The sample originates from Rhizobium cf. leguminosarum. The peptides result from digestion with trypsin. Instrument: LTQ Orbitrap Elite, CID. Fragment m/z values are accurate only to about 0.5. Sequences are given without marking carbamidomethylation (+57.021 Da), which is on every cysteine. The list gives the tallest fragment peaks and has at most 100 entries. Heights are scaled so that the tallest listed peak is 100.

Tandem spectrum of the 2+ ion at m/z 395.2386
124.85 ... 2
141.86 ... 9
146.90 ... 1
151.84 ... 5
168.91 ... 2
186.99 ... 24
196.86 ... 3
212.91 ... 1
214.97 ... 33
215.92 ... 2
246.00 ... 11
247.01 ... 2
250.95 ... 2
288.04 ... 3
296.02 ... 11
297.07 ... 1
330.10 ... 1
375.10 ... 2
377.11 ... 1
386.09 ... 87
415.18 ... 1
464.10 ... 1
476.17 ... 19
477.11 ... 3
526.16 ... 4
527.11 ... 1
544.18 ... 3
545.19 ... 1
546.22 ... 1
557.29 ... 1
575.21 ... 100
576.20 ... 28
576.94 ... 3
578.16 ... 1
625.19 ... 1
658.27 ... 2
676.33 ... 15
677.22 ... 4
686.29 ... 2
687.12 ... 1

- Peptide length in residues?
  Length: 7 residues.

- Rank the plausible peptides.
  LTVTEVK
Probability: 99%

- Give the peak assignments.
  575.21 [y5], 386.09 [p-H2O++], 214.97 [b2], 576.20 [y5 iso1], 186.99 [a2], 476.17 [y4], 676.33 [y6], 296.02 [b3-H2O], 246.00 [y2], 526.16 [b5-H2O], 677.22 [y6 iso1], 544.18 [b5], 477.11 [y4 iso1], 288.04 [y5++], 545.19 [b5 iso1], 527.11 [b5-H2O iso1]

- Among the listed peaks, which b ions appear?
  b2 and b5.